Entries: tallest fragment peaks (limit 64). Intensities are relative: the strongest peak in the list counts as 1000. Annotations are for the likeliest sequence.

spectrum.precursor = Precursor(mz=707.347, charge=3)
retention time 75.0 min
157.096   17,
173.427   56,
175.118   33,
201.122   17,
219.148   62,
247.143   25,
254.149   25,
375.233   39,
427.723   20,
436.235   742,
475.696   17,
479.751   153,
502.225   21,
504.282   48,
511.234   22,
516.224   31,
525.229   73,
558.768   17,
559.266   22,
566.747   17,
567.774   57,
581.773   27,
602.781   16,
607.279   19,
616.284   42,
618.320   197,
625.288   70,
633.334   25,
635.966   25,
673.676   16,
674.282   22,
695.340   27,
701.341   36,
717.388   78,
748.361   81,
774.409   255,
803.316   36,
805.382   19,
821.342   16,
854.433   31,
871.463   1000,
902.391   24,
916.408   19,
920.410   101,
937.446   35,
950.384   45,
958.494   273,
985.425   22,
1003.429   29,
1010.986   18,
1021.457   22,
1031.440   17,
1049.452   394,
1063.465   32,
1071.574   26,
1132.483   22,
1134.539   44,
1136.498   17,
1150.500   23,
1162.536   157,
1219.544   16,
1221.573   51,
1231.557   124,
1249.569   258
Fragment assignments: y1 = 175.12, y3 = 375.23, y4 = 504.28, y5 = 618.32, y6 = 717.39, y7 = 774.41, y8 = 871.46, y8^2+ = 436.24, y9 = 958.49, y9^2+ = 479.75, y10 = 1071.57, y17^2+ = 937.45, y18^2+ = 1010.99, b2 = 247.14, b5 = 633.33, b6 = 748.36, b7 = 805.38, b8 = 920.41, b9 = 1049.45, b9^2+ = 525.23, b10 = 1162.54, b10^2+ = 581.77, b11 = 1249.57, b11^2+ = 625.29, y8-17 = 854.43, y8-17^2+ = 427.72, b8-18 = 902.39, b9-18 = 1031.44, b9-18^2+ = 516.22, b11-18 = 1231.56, b11-18^2+ = 616.28, a2 = 219.15, a9 = 1021.46, a10 = 1134.54, a11 = 1221.57, parent-18^3+ = 701.34, GV internal = 157.10, LS internal = 201.12, PGV internal = 254.15, TREN(+0.98) internal = 502.23
Peptide call: VFTREN(+0.98)GDELSPGVNETVR (0.99)
PTMs: deamidation on N6; Molecular formula: C89H142N26O34; Calculated mass: 2119.0182 Da; Matched intensity: 89%; Neutral mass: 2119.019 Da

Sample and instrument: Sample details: material: cell lysate; treatment: vehicle (DMSO); time: 4 h. The digest was prepared with trypsin. Which instrument? Orbitrap Fusion.